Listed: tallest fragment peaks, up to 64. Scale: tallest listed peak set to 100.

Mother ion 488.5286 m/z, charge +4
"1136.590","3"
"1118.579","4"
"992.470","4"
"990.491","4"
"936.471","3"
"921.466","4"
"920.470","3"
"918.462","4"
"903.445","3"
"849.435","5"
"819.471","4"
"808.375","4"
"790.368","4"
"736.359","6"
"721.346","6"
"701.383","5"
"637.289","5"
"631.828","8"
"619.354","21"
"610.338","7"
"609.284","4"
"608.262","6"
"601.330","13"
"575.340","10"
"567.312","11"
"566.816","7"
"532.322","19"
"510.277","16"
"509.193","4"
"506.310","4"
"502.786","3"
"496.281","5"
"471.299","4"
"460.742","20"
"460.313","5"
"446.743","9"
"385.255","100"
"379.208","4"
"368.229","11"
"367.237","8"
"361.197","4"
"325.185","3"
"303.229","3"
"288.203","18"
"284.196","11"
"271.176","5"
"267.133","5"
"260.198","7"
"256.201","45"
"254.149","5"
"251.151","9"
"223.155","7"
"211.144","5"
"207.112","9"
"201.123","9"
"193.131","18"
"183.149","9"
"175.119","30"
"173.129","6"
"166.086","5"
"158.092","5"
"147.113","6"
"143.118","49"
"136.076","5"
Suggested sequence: (+57.02)-IIKPC(+57.02)NHVLSLSFPIR
How sure: 70%
Other candidates: none
Explained peaks:
143.118	a1
158.092	y1-NH3
173.129	internal LS-CO
175.119	y1
183.149	internal PI-CO
193.131	y3^2+
201.123	internal LS
211.144	internal PI
256.201	a2
271.176	y2-NH3
284.196	b2
288.203	y2
368.229	y3-NH3
385.255	y3
460.742	b7^2+
509.193	internal PC(+57.02)NH
510.277	b8^2+
532.322	y4
566.816	b9^2+
601.330	b10-H2O^2+
608.262	internal PC(+57.02)NHV
610.338	b10^2+
619.354	y5
701.383	b12-H2O^2+
721.346	internal PC(+57.02)NHVL
819.471	y7
903.445	b7-NH3
920.470	b7

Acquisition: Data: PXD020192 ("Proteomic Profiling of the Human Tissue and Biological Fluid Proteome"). The material is from Homo sapiens. Recorded for this sample: material: medulla oblongata; clinical group: normal. The protein sample was treated with trypsin for digestion. Instrument: Q Exactive HF (fragmentation by HCD).